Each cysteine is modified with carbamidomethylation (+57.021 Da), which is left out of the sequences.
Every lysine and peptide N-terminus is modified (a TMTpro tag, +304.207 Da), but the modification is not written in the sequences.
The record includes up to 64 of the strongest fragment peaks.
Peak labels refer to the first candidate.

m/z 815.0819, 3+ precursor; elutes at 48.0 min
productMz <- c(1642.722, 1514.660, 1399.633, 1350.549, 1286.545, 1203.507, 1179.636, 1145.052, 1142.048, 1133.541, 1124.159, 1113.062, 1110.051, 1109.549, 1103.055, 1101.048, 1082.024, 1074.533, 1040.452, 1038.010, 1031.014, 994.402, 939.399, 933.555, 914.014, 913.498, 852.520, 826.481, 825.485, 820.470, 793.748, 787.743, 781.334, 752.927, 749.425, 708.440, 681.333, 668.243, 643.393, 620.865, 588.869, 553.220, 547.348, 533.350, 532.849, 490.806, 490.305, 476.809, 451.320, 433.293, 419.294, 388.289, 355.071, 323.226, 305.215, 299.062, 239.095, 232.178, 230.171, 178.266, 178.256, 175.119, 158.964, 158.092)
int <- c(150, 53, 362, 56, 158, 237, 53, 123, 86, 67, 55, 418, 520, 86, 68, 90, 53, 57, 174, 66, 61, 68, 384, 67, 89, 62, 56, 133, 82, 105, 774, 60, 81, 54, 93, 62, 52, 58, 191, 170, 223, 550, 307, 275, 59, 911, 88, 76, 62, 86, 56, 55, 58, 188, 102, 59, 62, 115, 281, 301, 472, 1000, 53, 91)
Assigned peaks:
| m/z | ion |
|---|---|
| 158.092 | y1-NH3 |
| 175.119 | y1 |
| 305.215 | tag ion |
| 433.293 | b3 2+ |
| 490.806 | b4 2+ |
| 547.348 | b5 2+ |
| 553.220 | y3 |
| 620.865 | b6 2+ |
| 668.243 | y4 |
| 752.927 | b8 2+ |
| 781.334 | y5 |
| 793.748 | p-CH4SO 3+ |
| 939.399 | y7 |
| 1040.452 | y8 |
| 1203.507 | y9 |
| 1286.545 | y10-CH4SO |
| 1350.549 | y10 |
| 1399.633 | y11-CH4SO |
| 1514.660 | y12-CH4SO |
| 1642.722 | y14-CH4SO |
Assignment: KGADIM[Oxidation]YTGTLDCW[Dioxidation]R - strong, 90%
Precursor error: +2.9 ppm; Explained intensity: 52%; Cleavages seen: 10 of 14; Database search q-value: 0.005; Measured neutral mass: 2442.224 Da; Order not fixed by the main ion series: K1-A3, G9-T10, C13-W14

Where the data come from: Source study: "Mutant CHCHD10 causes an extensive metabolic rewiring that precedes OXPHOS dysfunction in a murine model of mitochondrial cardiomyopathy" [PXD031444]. Organism of origin: Mus musculus. The sample: material: heart. Digestion was done with trypsin. How were the spectra acquired? On Orbitrap Fusion Lumos, using HCD.